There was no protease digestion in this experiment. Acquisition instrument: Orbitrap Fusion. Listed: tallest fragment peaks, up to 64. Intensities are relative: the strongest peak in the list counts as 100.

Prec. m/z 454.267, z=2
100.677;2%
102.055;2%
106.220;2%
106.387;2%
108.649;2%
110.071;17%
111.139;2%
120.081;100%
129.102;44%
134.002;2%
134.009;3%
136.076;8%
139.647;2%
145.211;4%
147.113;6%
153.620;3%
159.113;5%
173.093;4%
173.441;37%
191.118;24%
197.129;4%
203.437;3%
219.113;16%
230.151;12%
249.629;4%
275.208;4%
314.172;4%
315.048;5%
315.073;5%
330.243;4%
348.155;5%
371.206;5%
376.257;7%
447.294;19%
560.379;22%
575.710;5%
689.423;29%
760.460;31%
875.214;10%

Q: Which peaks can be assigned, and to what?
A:
mz,ion
102.06,imm. E
120.08,imm. F
129.10,y1-18
147.11,y1
173.09,internal AT
191.12,a2
219.11,b2
230.15,internal TK
275.21,y2
314.17,internal AEL
348.16,b3
376.26,y3
447.29,y4
560.38,y5
689.42,y6
760.46,y7

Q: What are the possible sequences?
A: FAELATKK
P(correct): 99%

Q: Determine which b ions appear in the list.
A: b2 and b3.

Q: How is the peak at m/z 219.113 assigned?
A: Ion: b2. m/z: 219.113. Corresponds to the first 2 residues (FA), charge 1+.